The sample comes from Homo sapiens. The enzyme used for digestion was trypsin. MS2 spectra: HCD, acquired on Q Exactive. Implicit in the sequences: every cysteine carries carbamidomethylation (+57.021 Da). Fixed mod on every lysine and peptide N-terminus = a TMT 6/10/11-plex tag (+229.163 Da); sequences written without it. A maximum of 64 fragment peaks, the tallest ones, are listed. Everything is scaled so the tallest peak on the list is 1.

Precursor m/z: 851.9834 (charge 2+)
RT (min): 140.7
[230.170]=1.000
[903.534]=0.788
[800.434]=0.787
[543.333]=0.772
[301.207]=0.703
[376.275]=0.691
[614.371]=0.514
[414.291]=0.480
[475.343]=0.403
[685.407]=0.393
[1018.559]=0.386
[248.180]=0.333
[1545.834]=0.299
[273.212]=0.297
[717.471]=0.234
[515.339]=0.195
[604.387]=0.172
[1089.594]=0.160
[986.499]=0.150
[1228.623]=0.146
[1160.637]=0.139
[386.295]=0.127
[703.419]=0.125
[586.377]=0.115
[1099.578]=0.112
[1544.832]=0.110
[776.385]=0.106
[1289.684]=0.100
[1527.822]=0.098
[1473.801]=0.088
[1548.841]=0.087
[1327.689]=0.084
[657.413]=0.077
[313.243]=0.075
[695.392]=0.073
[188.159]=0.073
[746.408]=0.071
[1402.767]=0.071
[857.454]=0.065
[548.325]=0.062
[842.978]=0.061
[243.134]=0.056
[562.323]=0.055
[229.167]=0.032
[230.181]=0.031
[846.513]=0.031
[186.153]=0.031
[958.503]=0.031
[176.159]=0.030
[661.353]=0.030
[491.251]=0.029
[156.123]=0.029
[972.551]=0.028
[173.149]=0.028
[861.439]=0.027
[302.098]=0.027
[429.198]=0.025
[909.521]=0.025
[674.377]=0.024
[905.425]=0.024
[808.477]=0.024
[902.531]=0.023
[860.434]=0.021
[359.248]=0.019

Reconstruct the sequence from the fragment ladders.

Precursor at m/z 851.9834 and 2+, hence neutral mass 1701.952 Da.

y ions read from the C-terminal end; the starting point is water plus a proton (19.018):
y1 376.275: +357.257 = K(+229.16)
y2 475.343: +99.068 = V
y3 604.387: +129.044 = E
y4 717.471: +113.084 = L/I
y5 846.513: +129.042 = E
y6 903.534: +57.021 = G
y7 1018.559: +115.025 = a mass that would fit D
y8 1089.594: +71.035 = A
y9 1160.637: +71.043 = A
y10 1289.684: +129.047 = E
y11 1402.767: +113.083 = L/I
Interval from the last y ion to the full peptide (MH+): 300.19 = A with the terminal +229.16

b ions read from the N-terminal end; the starting point is a proton (1.007):
b1 301.207: +300.200 = A with the terminal +229.16
b2 414.291: +113.084 = L/I
b3 543.333: +129.042 = E
b4 614.371: +71.038 = A
b5 685.407: +71.036 = A
b6 800.434: +115.027 = a mass that would fit D
b7 857.454: +57.020 = G
b8 986.499: +129.045 = E
b9 1099.578: +113.079 = L/I
b10 1228.623: +129.045 = E
b11 1327.689: +99.066 = V
End of the b ladder to MH+ - H2O: 357.26 = K(+229.16)

Putting the steps together: ALEAA[115.027]GELEVK. This is not a full sequence. L is written for L/I.

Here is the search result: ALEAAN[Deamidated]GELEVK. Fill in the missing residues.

The gap of 115.027 is N[Deamidated], calculated 115.027.
Its calculated mass is 1701.955 Da, and the precursor gives 1701.952.

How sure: confident
Interpreted peaks: 376.275 -> y1, 475.343 -> y2, 604.387 -> y3, 717.471 -> y4, 846.513 -> y5, 903.534 -> y6, 1018.559 -> y7, 1089.594 -> y8, 1160.637 -> y9, 1289.684 -> y10, 1402.767 -> y11, 301.207 -> b1, 414.291 -> b2, 543.333 -> b3, 614.371 -> b4, 685.407 -> b5, 800.434 -> b6, 857.454 -> b7, 986.499 -> b8, 1099.578 -> b9, 1228.623 -> b10, 1327.689 -> b11, 359.248 -> y1-NH3, 586.377 -> y3-H2O, 273.212 -> a1, 386.295 -> a2, 515.339 -> a3, 657.413 -> a5, 958.503 -> a8, 842.978 -> p-H2O 2+, 243.134 -> internal LE, 302.098 -> internal N[Deamidated]GE, 429.198 -> internal GELE, 230.170 -> tag ion